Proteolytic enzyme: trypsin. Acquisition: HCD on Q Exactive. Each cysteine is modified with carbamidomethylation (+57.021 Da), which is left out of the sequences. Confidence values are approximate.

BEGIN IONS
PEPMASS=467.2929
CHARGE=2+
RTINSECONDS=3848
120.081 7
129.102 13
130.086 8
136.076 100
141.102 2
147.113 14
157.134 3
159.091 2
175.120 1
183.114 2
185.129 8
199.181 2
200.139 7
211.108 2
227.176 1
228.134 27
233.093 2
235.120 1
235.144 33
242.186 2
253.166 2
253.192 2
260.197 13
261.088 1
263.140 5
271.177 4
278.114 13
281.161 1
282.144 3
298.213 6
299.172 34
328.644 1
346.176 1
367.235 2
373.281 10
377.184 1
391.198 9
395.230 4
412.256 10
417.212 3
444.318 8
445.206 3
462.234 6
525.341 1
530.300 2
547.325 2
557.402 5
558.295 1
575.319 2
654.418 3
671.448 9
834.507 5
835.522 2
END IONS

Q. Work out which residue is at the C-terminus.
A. Lysine, K.

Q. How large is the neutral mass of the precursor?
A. A neutral mass of 932.571 Da follows from (m/z − 1.00728) × 2.

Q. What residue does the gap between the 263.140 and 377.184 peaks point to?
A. The step is 114.044; asparagine (N) has residue mass 114.043 and matches it.

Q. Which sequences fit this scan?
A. VYNLALLK
Chance of being right: 0.99

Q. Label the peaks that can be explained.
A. y1 (147.113) | y2 (260.197) | y3 (373.281) | y4 (444.318) | y5 (557.402) | y6 (671.448) | y7 (834.507) | b2 (263.140) | b3 (377.184) | y1-H2O (129.102) | y1-NH3 (130.086) | y2-H2O (242.186) | y6-NH3 (654.418) | a2 (235.144) | int LA-CO (157.134) | int LA (185.129) | int LL-CO (199.181) | int NL-CO (200.139) | int LL (227.176) | int NL (228.134) | int YN (278.114) | int LAL (298.213) | int NLA (299.172) | int YNL (391.198) | int NLAL (412.256) | int YNLA (462.234) | Y immonium (136.076)

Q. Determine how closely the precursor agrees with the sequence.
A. Since the calculated m/z is 467.2920, the error works out to +1.9 ppm.

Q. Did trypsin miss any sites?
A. The peptide contains none.

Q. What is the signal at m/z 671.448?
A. Peak m/z 671.448 -> y6: the last 6 residues (NLALLK), charge 1+.